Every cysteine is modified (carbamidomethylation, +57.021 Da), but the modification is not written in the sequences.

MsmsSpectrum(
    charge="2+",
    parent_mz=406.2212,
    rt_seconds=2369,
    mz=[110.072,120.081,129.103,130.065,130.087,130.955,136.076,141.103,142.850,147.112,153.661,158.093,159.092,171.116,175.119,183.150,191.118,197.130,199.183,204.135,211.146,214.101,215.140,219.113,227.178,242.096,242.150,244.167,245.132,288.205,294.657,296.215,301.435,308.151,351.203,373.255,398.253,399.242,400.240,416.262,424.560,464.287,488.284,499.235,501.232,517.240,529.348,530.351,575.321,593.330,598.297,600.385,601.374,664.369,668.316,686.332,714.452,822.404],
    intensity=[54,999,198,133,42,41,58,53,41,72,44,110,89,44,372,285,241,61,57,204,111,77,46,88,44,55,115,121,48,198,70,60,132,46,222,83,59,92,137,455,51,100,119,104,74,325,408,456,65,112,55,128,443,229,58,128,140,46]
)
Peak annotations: y1 147.112, y2 204.135, y3 351.203, y4 464.287, y5 593.330, y6 664.369, b2 219.113, y1-18 129.103, y1-17 130.087, y5-18 575.321, a2 191.118, immonium F 120.081
Sequence: FAEIFGK - 99%
Mods: none
Formula: C40H58N8O10
Monoisotopic mass: 810.4276 Da
Error: +0.3 ppm
Explained intensity: 30%
Bonds covered: 6 of 6
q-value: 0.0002
Organism: Danio rerio
Further peaks fit a co-eluting peptide: DKWSPALQIR [z=3] - y1 175.119, y2 288.205, y3 416.262, b4 517.240, y4 529.348, y5 600.385

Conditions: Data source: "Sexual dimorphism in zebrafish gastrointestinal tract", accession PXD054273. Origin (species): Danio rerio. Experimental condition: material: gastrointestinal tract. Digest: trypsin. Data were collected with HCD fragmentation on Q Exactive HF.